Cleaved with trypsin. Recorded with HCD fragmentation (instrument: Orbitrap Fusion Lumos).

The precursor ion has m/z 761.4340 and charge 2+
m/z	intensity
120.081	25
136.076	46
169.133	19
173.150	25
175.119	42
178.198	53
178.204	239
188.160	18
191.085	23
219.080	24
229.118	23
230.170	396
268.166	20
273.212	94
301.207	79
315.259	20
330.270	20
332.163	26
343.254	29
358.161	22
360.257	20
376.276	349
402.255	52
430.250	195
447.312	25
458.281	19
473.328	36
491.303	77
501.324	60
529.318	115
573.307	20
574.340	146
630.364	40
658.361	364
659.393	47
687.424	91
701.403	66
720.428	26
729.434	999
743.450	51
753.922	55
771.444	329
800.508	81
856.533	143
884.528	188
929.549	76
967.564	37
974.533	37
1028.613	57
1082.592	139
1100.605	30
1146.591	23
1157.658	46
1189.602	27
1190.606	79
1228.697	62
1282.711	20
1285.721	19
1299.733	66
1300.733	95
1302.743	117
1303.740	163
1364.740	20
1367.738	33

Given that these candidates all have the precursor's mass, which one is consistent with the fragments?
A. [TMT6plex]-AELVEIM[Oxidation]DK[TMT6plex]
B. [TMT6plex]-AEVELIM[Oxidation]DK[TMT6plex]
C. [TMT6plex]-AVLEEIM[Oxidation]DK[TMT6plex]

Final answer: B, [TMT6plex]-AEVELIM[Oxidation]DK[TMT6plex].

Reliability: secure, 99%
Ions assigned: {"prec-CH4SO^2+": 729.43, "tag ion": 230.17, "b4": 658.36, "y1": 376.28, "b5": 771.44, "b2": 430.25, "b6": 884.53, "y3-CH4SO": 574.34, "a6": 856.53, "b8-CH4SO": 1082.59, "b3": 529.32, "a1": 273.21, "y4-CH4SO": 687.42, "y5-CH4SO": 800.51, "b1": 301.21, "y2": 491.30, "y6-CH4SO": 929.55, "a3": 501.32, "y7-CH4SO": 1028.61, "a2": 402.26, "a5": 743.45, "y8-CH4SO": 1157.66, "a4": 630.36, "b7-CH4SO": 967.56, "b8": 1146.59, "internal EVE": 358.16}